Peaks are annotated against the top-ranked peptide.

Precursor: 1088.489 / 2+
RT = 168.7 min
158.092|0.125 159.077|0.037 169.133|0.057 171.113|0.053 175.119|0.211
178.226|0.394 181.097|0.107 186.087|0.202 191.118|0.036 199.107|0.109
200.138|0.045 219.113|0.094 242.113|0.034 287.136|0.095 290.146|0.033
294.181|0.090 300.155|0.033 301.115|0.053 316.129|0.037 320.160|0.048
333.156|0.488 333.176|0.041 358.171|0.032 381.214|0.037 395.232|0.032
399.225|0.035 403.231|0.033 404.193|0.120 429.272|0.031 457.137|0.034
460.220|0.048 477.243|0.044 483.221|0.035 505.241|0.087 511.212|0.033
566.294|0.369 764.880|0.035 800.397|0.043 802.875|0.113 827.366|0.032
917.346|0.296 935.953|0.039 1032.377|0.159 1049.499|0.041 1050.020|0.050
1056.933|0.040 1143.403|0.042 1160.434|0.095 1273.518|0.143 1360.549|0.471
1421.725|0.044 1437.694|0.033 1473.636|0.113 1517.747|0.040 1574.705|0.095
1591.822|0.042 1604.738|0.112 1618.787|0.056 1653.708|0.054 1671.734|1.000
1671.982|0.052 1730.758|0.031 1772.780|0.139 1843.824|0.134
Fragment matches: 175.119: y1 +R; 290.146: y2 +D; 403.231: y3 +L; 566.294: y4 +Y; 917.346: y7 +SC(mmts)D; 1032.377: y8 +D; 1160.434: y9 +Q; 1273.518: y10 +L; 1360.549: y11 +S; 1473.636: y12 +I; 1671.734: y14 +PT; 1772.780: y15 +T; 1843.824: y16 +A; 186.087: b2 +NA; 333.156: b3 +F; 404.193: b4 +A; 505.241: b5 +T; 1143.403: y9-NH3; 827.366: y14-H2O²⁺; 316.129: b3-NH3; 158.092: a2; 477.243: a5; 171.113: int. TP-CO; 181.097: int. TP-H2O; 191.118: int. AF-CO; 199.107: int. TP; 219.113: int. AF; 300.155: int. TPT; 320.160: int. FAT; 399.225: int. PTIS
Sequence: NAFATPTISLQDSC(mmts)DYLDR (very high)
PTMs: methylthio (MMTS) blocking on C14
Formula: C92H142N24O33S2
Calculated monoisotopic mass: 2174.9613 Da
Explained intensity: 70%
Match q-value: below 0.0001
Protein match: Transcription elongation factor SPT6 (Supt6h, Q62383)
Position in protein: 323-341

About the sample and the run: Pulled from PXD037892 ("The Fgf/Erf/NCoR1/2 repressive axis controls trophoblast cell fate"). The sample material stems from Mus musculus. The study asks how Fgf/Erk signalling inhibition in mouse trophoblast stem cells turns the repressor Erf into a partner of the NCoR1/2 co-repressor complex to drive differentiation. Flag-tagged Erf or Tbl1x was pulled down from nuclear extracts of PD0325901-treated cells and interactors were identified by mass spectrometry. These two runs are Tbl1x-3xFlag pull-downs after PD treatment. Sample conditions: strain: TSGFP trophoblast stem cell line; material: trophoblast stem cells; genotype: Tbl1x-3xFlag overexpression; treatment: PD0325901; dose: 3 µM; extract: anti-FLAG co-immunoprecipitation of nuclear extract, on-bead digest; method: Orbitrap Fusion Lumos. Enzyme: trypsin. Acquired with HCD fragmentation.